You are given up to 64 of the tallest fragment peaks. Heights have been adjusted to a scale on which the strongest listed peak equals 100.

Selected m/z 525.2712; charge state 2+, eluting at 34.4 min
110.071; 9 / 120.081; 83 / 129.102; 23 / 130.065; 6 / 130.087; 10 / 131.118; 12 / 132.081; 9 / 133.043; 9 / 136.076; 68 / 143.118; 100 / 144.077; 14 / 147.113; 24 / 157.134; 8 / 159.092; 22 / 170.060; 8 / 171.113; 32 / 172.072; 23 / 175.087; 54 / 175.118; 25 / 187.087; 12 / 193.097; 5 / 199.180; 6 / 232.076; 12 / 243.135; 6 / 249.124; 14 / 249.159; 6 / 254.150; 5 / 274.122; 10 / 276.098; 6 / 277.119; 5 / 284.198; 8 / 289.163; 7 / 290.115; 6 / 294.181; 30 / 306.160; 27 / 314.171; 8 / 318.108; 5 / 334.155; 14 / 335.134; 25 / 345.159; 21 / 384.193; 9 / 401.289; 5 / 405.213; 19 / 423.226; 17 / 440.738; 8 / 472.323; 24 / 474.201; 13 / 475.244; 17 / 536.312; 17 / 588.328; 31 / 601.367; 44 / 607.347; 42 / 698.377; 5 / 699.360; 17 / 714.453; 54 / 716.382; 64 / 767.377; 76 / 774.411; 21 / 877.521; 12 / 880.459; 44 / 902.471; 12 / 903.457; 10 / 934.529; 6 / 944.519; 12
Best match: FWQLWNR, near certain
PTMs: none
Chemical formula: C52H68N14O10
Precursor error: +3.4 ppm
Explained intensity: 23%
Bond coverage: 6 of 6
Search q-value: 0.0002
Neutral mass: 1048.528 Da
Stretches of unproven order: none
Matched peaks:
120.081 → imm(F)
159.092 → imm(W)
175.118 → y1
289.163 → y2
306.160 → a2
334.155 → b2
475.244 → y3
588.328 → y4
699.360 → y5-NH3
716.382 → y5
902.471 → y6
Probably co-isolated: NGYLEALLR [z=2] - b2 172.072, b3 335.134, y3 401.289, y4 472.323, y5 601.367, y6 714.453, y7 877.521

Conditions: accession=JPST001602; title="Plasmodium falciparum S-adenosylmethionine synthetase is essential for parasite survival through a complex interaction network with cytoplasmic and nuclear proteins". Cleavage enzyme: trypsin. Fragmentation was carried out by HCD.